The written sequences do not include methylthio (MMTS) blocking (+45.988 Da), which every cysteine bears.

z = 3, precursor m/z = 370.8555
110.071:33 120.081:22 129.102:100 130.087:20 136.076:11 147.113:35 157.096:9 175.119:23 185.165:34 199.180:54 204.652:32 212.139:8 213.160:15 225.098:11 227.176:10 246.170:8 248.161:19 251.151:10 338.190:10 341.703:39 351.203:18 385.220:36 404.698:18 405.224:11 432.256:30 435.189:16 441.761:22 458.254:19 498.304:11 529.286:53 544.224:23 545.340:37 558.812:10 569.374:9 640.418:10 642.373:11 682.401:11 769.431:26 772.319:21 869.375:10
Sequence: IKPPMCFTK [99%]
Mods: only the fixed ones; Elemental formula: C50H83N11O11S3; Theoretical neutral mass: 1109.5436 Da; Precursor mass error: +1.0 ppm; Intensity explained: 29%; Cleavages seen: 5 of 8; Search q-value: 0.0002; Protein: Ethanolamine-phosphate phospho-lyase (Etnppl, M0R7F6); Taxon: Rattus norvegicus; Order not fixed by the main ion series: I1-K2, P4-M5, C6-F7
Peak identities:
120.081 → immonium F
129.102 → y(1)-H2O+
130.087 → y(1)-NH3+
147.113 → y(1)+
248.161 → y(2)+
435.189 → y(7)++
544.224 → y(4)+
772.319 → y(6)+
869.375 → y(7)+

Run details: Sample from Rattus norvegicus. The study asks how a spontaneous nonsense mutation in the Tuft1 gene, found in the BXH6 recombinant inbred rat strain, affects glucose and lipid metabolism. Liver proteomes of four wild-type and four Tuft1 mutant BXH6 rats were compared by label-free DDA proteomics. Recorded for this sample: strain: BXH6 recombinant inbred; material: liver; genotype: wild type. Proteolytic enzyme: trypsin. Mass spectrometer: Orbitrap Exploris 480. Fragmentation method: HCD.